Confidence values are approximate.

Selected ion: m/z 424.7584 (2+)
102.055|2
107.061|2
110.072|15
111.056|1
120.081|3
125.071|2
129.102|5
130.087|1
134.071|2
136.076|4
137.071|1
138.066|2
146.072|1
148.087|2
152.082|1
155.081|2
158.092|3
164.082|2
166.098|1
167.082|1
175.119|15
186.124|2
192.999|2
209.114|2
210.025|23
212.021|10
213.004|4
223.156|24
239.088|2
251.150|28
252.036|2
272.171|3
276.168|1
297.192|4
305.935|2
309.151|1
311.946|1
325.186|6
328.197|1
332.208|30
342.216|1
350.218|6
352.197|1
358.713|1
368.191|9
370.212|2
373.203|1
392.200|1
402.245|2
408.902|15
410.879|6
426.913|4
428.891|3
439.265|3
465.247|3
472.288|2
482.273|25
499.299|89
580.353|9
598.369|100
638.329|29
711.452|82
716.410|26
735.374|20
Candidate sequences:
* HLVPGGLR	secure, 99%
Modifications: none
Monoisotopic mass: 847.5028 Da
Precursor mass error: -0.7 ppm
Cleavages seen: 5 of 7
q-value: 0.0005
Source protein: Uncharacterized protein (CHLRE_15g640650v5, A0A2K3CWM5)
Residues: 125-132
Organism: Chlamydomonas reinhardtii
Precursor neutral mass: 847.502 Da
Stretches of unproven order: G5-L7
Labelled peaks: 175.12 -> y1+ +R, 402.25 -> y4+ +GGL, 499.30 -> y5+ +P, 598.37 -> y6+ +V, 711.45 -> y7+ +L, 251.15 -> b2+ +HL, 350.22 -> b3+ +V, 158.09 -> y1-NH3+, 328.20 -> y3-NH3+, 482.27 -> y5-NH3+, 332.21 -> b3-H2O+, 223.16 -> a2+, 155.08 -> internal PG, 325.19 -> internal PGGL, 110.07 -> imm(H)

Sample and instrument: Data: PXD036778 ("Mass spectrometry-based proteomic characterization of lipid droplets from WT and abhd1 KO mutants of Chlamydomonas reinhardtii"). The sample was obtained from Chlamydomonas reinhardtii. Lipid droplets isolated by sucrose gradient flotation from French-press lysed N-starved cells, detergent and salt washed, trypsin digested, nanoLC-MS/MS on Q Exactive HF, label-free. Conditions of this sample: material: isolated lipid droplets; treatment: nitrogen starvation; genotype: abhd1-2 knockout. enzyme=trypsin. Measured on Q Exactive HF.